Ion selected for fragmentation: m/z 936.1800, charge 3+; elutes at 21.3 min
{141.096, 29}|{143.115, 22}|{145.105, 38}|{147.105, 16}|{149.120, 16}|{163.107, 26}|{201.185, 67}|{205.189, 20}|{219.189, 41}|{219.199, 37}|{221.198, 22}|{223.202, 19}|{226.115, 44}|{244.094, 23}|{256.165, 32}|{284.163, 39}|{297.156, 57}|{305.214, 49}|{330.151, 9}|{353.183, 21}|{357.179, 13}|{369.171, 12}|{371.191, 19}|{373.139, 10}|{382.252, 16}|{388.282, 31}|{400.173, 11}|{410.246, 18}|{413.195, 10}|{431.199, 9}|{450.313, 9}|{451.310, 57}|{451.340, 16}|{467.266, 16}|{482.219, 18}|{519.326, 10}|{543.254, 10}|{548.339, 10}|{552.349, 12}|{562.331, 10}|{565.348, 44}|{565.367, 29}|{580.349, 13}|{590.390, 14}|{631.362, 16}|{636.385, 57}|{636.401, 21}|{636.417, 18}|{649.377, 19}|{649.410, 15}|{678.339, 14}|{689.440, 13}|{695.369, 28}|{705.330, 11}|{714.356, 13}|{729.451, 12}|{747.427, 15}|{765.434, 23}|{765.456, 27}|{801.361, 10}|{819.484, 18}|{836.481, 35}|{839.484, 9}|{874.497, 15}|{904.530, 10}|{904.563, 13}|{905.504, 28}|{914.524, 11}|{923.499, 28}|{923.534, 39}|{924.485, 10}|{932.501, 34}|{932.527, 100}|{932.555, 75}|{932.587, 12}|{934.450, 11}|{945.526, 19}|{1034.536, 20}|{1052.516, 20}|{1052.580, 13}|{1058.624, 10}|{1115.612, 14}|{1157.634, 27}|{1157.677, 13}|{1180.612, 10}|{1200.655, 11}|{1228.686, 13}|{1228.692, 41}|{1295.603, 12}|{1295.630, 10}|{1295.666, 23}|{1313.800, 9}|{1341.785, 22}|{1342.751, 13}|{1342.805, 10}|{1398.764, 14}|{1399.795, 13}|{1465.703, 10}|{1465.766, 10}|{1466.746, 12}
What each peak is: 932.527 -> b6; 297.156 -> int. PQA; 451.310 -> y1; 305.214 -> tag ion; 284.163 -> b3; 836.481 -> y5; 256.165 -> a3; 565.367 -> y2; 905.504 -> y6-18; 923.499 -> y6; 1157.634 -> b8; 765.434 -> y4; 1341.785 -> b10; 353.183 -> b4-18; 636.401 -> y3; 1034.536 -> y7-18; 371.191 -> b4; 649.377 -> int. SEK(itraq8); 482.219 -> b5-18; 747.427 -> y4-18; 1398.764 -> b11; 1228.686 -> b9; 357.179 -> int. IDQ; 580.349 -> int. PQALGI; 729.451 -> int. K(itraq8)PQA; 914.524 -> b6-18; 1465.766 -> y11; 1180.612 -> y8; 1295.630 -> y9; 548.339 -> y2-17
Peptide call: (ac)-AGLSEK(itraq8)PQALGIDQESAEANK(itraq8)
Confidence in the match: secure, 99%
Other possibilities: none found
Chemical formula: C106[13C]14H200N32[15N]2O42
Mass error: +7.5 ppm
Share of listed intensity explained: 36%
Bonds covered: 15 of 20
Residues whose order the peaks leave open: A1-L3, E5-K6, P7-Q8, Q14-E15

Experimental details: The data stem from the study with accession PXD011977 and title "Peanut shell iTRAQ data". The sample analysed here came from Arachis hypogaea. Protein digestion was performed with trypsin. Acquired on TripleTOF 5600.